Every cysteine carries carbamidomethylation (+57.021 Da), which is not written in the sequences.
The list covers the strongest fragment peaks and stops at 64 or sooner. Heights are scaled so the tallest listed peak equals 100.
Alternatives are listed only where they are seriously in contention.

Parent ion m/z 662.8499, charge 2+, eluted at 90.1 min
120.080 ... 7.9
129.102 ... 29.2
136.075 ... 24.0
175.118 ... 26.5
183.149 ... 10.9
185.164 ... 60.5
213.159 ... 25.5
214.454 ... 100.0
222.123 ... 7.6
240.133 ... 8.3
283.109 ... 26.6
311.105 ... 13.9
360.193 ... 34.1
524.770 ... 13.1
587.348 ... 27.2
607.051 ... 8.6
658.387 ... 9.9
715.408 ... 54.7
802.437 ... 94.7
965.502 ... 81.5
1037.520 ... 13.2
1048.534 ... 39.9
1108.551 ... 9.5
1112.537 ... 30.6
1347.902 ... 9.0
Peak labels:
175.118 y1 +R
587.348 y5
658.387 y6 +A
715.408 y7 +G
802.437 y8 +S
965.502 y9 +Y
1112.537 y10 +M(ox)
213.159 b2 +LV
360.193 b3 +M(ox)
1048.534 y10-CH4SO
185.164 a2
283.109 internal M(ox)Y-CO
311.105 internal M(ox)Y
136.075 Y immonium
Possible identities:
1. LVM(ox)YSGAGIIER	99%
PTMs: oxidation on M3 | Formula: C58H97N15O18S | Calculated monoisotopic mass: 1323.6857 Da | Mass error: -0.3 ppm | Bond coverage: 7 of 11 | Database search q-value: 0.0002 | Order not fixed by the main ion series: L1-V2, G8-E11

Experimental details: The sample comes from Nautilia sp. PV-1. Sample conditions: strain: PV-1; material: cells; genome: NZ_CP026530. Protein digestion was performed with trypsin. Analysis was carried out on Q Exactive HF.